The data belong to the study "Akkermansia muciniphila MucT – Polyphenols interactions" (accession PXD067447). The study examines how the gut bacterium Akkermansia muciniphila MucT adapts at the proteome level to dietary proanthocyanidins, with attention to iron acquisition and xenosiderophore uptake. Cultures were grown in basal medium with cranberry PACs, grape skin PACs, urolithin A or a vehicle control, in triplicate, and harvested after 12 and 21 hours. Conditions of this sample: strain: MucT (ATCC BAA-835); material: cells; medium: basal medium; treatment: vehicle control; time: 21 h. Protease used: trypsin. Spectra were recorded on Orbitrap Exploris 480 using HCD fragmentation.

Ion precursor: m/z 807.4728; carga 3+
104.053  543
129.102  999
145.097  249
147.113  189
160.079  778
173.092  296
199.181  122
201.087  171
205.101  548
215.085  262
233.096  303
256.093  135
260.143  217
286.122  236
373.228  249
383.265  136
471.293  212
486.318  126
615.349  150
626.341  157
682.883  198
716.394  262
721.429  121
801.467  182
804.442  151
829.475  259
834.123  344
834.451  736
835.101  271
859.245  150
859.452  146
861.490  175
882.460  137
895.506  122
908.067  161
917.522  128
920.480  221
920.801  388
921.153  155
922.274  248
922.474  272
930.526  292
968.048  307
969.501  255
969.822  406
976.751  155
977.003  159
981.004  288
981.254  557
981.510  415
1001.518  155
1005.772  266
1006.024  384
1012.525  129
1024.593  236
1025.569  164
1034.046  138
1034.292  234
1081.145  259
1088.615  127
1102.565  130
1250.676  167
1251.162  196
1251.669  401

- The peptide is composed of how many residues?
  The peptide is 22 residues long.

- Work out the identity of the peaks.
  104.053 is immonium M, 129.102 is y1-H2O, 147.113 is y1, 260.143 is b2, 373.228 is b3, 471.293 is y4, 615.349 is y6, 626.341 is y12^2+, 682.883 is y13^2+, 716.394 is y7, 801.467 is prec-H2O^3+, 804.442 is y15^2+, 829.475 is y8, 917.522 is y17^2+, 930.526 is y9, 968.048 is y18^2+, 1024.593 is y19^2+, 1251.669 is y12

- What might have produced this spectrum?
  MKLLTLLKDLPSHTLTGSPQVK [99%]

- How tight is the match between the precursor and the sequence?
  With a calculated m/z of 807.4697, the error comes to +3.8 ppm.

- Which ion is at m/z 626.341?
  The signal at m/z 626.341 is annotated y12^2+: the last 12 residues (PSHTLTGSPQVK), charge 2+.

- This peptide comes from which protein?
  UDP-N-acetylmuramoyl-L-alanyl-D-glutamate--2,6-diaminopimelate ligase (murE, B2UPL3), residues 1 to 22.

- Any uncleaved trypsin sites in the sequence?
  Yes; the enzyme missed 2, after K2 and K8.